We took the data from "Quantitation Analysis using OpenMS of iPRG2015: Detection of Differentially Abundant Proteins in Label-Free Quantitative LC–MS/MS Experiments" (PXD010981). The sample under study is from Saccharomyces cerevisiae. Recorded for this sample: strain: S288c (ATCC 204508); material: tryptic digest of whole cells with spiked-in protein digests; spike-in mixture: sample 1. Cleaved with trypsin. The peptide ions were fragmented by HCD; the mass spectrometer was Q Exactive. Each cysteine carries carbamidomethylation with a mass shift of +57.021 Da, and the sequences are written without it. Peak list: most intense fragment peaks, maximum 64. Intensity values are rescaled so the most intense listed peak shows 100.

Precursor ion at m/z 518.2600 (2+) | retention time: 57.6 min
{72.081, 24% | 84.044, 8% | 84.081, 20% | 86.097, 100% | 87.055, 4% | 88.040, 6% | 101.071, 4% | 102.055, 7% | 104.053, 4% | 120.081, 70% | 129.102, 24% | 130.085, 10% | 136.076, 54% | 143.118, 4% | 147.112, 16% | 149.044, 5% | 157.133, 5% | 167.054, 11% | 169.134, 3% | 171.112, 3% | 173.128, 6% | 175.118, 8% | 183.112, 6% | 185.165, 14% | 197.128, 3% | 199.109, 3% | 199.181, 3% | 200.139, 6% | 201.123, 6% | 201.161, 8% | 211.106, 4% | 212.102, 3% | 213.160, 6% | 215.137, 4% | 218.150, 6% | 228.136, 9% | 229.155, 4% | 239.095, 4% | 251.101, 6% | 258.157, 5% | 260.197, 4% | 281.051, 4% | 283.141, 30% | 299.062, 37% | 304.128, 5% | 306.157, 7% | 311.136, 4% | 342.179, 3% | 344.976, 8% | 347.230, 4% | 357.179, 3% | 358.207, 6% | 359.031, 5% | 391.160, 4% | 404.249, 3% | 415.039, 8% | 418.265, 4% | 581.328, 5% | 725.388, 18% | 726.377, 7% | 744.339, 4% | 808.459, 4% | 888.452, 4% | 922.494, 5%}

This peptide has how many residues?
9 residues long.

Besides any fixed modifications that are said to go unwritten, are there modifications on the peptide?
No modification to report.

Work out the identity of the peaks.
72.081 is imm. V, 84.081 is imm. K-NH3, 120.081 is imm. F, 129.102 is y1-H2O, 130.085 is y1-NH3, 136.076 is imm. Y, 147.112 is y1, 200.139 is y2-H2O, 201.123 is y2-NH3, 218.150 is y2, 283.141 is a2, 311.136 is b2, 404.249 is y4, 725.388 is y7, 888.452 is y8

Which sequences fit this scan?
FYSSFSVAK, probability 99%

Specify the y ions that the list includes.
y1, y2, y4, y7 and y8.